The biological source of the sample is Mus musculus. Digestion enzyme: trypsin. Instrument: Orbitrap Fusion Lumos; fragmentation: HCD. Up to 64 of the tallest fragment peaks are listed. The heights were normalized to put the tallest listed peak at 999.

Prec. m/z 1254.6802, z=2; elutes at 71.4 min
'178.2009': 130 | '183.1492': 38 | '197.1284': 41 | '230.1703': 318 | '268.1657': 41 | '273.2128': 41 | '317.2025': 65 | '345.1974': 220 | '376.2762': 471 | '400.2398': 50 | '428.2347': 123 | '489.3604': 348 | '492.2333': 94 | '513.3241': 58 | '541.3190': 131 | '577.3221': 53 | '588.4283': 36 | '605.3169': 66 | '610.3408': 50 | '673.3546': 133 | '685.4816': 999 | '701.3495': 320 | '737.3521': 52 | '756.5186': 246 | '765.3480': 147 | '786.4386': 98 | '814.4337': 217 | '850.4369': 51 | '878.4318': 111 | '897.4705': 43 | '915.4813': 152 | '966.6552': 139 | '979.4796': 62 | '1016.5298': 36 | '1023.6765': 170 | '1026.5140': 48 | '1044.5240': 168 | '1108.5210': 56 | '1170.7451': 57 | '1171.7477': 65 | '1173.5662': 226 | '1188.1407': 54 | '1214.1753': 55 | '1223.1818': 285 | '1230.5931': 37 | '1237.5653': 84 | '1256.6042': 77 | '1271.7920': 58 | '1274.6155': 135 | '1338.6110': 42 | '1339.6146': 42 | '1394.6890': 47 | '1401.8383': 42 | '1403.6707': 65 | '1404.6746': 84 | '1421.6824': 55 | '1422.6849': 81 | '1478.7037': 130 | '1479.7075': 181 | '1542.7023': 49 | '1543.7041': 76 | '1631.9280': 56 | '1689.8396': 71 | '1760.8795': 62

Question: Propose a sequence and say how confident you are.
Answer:
1. [TMT6plex]-DM[Oxidation]LC[Carbamidomethyl]ITEETFGPLAPVIK[TMT6plex] (99%)

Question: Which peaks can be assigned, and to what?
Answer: {"y1": 376.2762, "y2": 489.3604, "y3": 588.4283, "y4": 685.4816, "y5": 756.5186, "y7": 966.6552, "y8": 1023.6765, "y9": 1170.7451, "y10": 1271.7920, "b1": 345.1974, "b2": 492.2333, "b3": 605.3169, "b4": 765.3480, "b5": 878.4318, "b6": 979.4796, "b7": 1108.5210, "b8": 1237.5653, "b9": 1338.6110, "b11": 1542.7023, "b2-CH4SO": 428.2347, "b3-CH4SO": 541.3190, "b4-CH4SO": 701.3495, "b5-CH4SO": 814.4337, "b6-CH4SO": 915.4813, "b7-CH4SO": 1044.5240, "b8-CH4SO": 1173.5662, "b9-CH4SO": 1274.6155, "b10-CH4SO": 1421.6824, "b11-CH4SO": 1478.7037, "a1": 317.2025, "a3": 577.3221, "a4": 737.3521, "a5": 850.4369, "internal-PV": 197.1284, "internal-GPL": 268.1657, "intact tag": 230.1703, "y9 isotope": 1171.7477, "b9 isotope": 1339.6146, "b10-CH4SO isotope": 1422.6849, "b11-CH4SO isotope": 1479.7075, "b11 isotope": 1543.7041}

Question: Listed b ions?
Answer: b1, b2, b3, b4, b5, b6, b7, b8, b9 and b11.

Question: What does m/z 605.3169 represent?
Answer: It is b3 at m/z 605.3169: the first 3 residues (DML), charge 1+.

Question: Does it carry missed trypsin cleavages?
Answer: Missed sites: 0.

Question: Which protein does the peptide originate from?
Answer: Succinate-semialdehyde dehydrogenase, mitochondrial (Aldh5a1, Q8BWF0), residues 419 to 436.